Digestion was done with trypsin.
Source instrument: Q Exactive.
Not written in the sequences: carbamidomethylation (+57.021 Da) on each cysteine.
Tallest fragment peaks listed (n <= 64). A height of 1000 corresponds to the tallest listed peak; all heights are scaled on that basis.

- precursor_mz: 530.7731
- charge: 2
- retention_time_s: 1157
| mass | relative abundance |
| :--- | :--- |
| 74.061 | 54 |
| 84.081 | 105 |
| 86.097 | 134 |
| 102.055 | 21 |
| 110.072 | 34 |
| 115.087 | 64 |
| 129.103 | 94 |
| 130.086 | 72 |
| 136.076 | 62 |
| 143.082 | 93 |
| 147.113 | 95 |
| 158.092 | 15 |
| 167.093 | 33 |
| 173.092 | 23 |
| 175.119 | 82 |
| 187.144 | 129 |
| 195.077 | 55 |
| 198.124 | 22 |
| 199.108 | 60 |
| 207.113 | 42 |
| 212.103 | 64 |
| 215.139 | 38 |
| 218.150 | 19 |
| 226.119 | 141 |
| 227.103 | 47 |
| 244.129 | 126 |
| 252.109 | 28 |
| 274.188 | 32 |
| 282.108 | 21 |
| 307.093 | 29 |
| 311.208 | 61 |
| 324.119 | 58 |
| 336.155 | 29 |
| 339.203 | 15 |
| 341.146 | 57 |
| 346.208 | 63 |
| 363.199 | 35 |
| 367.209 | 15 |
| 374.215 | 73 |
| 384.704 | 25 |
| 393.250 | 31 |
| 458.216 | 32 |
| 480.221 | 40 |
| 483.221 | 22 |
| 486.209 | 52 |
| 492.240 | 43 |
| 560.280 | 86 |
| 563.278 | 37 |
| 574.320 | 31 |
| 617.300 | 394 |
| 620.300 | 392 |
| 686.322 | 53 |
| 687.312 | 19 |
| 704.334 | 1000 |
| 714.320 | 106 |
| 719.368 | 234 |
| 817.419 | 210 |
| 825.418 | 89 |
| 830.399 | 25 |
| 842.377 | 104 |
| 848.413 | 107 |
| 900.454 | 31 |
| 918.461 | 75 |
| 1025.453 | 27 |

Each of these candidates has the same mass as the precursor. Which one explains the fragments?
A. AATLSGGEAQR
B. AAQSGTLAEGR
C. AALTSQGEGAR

Option A.

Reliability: secure
What each peak is: {"74.061": "immonium T", "86.097": "immonium L/I", "102.055": "immonium E", "115.087": "a2", "143.082": "b2", "158.092": "y1-NH3", "173.092": "int AT", "175.119": "y1", "187.144": "int TL-CO", "215.139": "int TL", "226.119": "b3-H2O", "244.129": "b3", "339.203": "b4-H2O", "374.215": "y3", "560.280": "y5", "617.300": "y6", "686.322": "y7-H2O", "687.312": "y7-NH3", "704.334": "y7", "817.419": "y8", "900.454": "y9-H2O", "918.461": "y9"}
Another precursor seems to contribute: NPEVGAETSR, charge 2, m/z 530.26; its peaks: b2 212.103, b3 341.146, y3 363.199, y4 492.240, y5 563.278, y6 620.300, y7 719.368, y8 848.413